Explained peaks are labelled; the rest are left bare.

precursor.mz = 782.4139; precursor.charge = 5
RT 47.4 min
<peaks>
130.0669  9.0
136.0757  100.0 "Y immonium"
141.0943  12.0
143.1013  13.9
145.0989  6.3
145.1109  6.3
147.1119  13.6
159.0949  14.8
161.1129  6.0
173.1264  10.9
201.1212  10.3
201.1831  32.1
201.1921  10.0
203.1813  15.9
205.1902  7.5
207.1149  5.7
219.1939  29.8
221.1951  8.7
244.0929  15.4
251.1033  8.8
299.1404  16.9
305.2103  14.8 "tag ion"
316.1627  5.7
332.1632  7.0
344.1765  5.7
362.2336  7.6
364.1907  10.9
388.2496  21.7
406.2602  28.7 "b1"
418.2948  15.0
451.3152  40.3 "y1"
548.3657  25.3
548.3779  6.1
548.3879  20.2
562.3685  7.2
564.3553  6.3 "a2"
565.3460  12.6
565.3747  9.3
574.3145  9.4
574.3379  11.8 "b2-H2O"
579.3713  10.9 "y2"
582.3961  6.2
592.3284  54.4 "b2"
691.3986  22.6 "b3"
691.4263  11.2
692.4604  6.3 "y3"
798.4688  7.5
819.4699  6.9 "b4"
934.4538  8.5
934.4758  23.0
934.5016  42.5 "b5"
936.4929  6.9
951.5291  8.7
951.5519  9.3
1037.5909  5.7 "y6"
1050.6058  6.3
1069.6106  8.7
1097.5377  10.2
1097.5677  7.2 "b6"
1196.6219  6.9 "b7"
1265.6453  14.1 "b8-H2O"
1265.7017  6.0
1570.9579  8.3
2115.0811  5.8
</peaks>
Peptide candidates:
1. [iTRAQ8plex]-TWVQDYVSLYYASDNEVTK[iTRAQ8plex]DTELQK[iTRAQ8plex], probability 90%
Modifications: an iTRAQ 8-plex tag on the N-terminus, an iTRAQ 8-plex tag on K19 and an iTRAQ 8-plex tag on K25 | Chemical formula: C155[13C]21H271N40[15N]3O56 | Theoretical neutral mass: 3907.0295 Da | Intensity explained: 41% | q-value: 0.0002 | Neutral mass: 3907.033 Da | Order not shown by the fragments: S8-K19, D20-E22

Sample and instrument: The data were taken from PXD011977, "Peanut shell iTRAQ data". The sample derives from Arachis hypogaea. Conditions of this sample: run type: fraction series; material: shell; extract: high-pH reversed-phase peptide fraction; itraq channels: mixed treatment conditions. Proteolytic enzyme: trypsin. The mass spectrometer was TripleTOF 5600.